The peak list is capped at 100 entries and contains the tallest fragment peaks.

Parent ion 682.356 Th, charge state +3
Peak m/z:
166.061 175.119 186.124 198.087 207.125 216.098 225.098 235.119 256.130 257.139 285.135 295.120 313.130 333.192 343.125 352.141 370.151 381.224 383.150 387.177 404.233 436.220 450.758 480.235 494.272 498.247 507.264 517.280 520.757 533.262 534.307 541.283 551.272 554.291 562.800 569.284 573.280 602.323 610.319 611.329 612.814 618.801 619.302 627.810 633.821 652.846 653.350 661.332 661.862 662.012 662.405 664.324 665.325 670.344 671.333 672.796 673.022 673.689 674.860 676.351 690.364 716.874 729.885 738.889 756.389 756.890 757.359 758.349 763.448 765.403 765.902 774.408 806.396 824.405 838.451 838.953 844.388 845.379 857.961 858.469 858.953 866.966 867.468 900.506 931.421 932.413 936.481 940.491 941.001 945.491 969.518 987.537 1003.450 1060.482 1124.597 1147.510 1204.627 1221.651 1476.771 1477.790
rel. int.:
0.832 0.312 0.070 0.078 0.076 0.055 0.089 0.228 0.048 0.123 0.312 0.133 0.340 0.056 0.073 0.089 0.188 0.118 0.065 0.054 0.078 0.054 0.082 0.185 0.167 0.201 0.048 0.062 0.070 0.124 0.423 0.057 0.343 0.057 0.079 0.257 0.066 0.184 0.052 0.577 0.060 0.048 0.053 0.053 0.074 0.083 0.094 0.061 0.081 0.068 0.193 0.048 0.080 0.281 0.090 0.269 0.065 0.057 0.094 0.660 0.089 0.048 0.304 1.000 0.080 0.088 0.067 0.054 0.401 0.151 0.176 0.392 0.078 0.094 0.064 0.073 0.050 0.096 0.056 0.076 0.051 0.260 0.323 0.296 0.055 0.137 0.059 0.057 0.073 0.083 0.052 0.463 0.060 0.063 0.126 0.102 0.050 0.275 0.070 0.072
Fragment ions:
y1	175.119
y4	534.307
y5	662.405
y6	763.448
y7	900.506
y7 2+	450.758
y8	987.537
y8 2+	494.272
y9	1124.597
y9 2+	562.800
y10	1221.651
y10 2+	611.329
y12 2+	690.364
y13	1476.771
y13 2+	738.889
y14 2+	774.408
y15 2+	838.451
y16 2+	866.966
b1	166.061
b2	313.130
b3	370.151
b4	498.247
b5	569.284
b8	824.405
b11 2+	573.280
y4-NH3	517.280
y9-NH3 2+	554.291
y10-NH3	1204.627
y10-H2O 2+	602.323
y11-H2O 2+	652.846
y13-H2O 2+	729.885
y14-H2O 2+	765.403
y14-NH3 2+	765.902
y16-H2O 2+	857.961
b2-H2O	295.120
b3-H2O	352.141
b4-H2O	480.235
b5-H2O	551.272
b8-H2O	806.396
b10-H2O 2+	520.757
a2	285.135
parent-H2O 3+	676.351
internal GK	186.124
internal PH-CO	207.125
internal HS	225.098
internal PH	235.119
internal PGT	256.130
internal FGK	333.192
internal FGKA	404.233
y11-H2O 2+ isotope	653.350
y15 2+ isotope	838.953
y16-H2O 2+ isotope	858.469
y16 2+ isotope	867.468
Call: (fo)-HFGKAPGTPHSHTKPYVR, very likely, 90%
Mods: formylation on the N-terminus | Theoretical neutral mass: 2044.0391 Da | Share of listed intensity explained: 75% | Protein match: Large ribosomal subunit protein eL18 (Rpl18, P35980) | Precursor neutral mass: 2044.046 Da | Residues the ladder does not order: G7-T8, P15-V17

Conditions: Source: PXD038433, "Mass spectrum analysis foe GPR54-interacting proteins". Species: Mus musculus. Sample conditions: strain: RAW264.7; material: macrophage cell line whole-cell lysate; time: 20 minutes; extract: anti-Gpr54 immunoprecipitation, on-bead tryptic digest. Digestion was done with trypsin. Fragmentation: HCD; instrument: Q Exactive.